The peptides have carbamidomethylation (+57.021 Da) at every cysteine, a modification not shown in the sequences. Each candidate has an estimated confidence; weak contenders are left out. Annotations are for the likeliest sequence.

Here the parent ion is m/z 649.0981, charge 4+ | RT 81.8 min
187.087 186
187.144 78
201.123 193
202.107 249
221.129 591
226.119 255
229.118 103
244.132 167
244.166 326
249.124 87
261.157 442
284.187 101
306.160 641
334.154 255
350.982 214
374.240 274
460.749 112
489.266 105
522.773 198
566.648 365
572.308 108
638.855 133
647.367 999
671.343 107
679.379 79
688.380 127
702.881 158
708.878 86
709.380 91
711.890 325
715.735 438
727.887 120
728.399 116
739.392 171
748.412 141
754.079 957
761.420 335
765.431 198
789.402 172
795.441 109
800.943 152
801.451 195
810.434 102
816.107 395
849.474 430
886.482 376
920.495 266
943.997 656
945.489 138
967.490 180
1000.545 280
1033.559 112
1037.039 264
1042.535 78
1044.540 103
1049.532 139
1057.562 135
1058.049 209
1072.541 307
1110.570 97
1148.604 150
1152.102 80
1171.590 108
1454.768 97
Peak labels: y2 +NK (261.157), y3 +I (374.240), y4 +D (489.266), y12^2 (647.367), y13^2 +E (711.890), y14^2 +V (761.420), y19^3 (715.735), y20^3 +D (754.079), y21^3 +W (816.107), b2 +FW (334.154), b6 (789.402), b8 +PW (1072.541), b9 +V (1171.590), b19^2 (1110.570), y2-17 (244.132), y12-17^2 (638.855), y13-18^2 (702.881), b18-17^2 (1044.540), a2 (306.160), int DL-28 (201.123), int DL (229.118)
Interpretation: FWDLRAPWVEPLRGPNGLDINK - 0.90
Chemical formula: C121H181N33O31 | Explained intensity: 45% | Bonds covered: 10 of 21 | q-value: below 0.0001 | Taxon: Ectocarpus siliculosus | Precursor neutral mass: 2592.363 Da | Residues the ladder does not order: L4-A6, P7-W8, P11-L18, N21-K22

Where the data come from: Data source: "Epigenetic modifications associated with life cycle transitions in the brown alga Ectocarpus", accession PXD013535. The specimen is from Ectocarpus siliculosus. Experimental condition: strain: Ec32; material: histones from isolated nuclei; extract: acid-extracted histones, SDS-PAGE gel band, protease digest. Digestion enzyme: trypsin. Data were collected with HCD fragmentation on Q Exactive HF-X.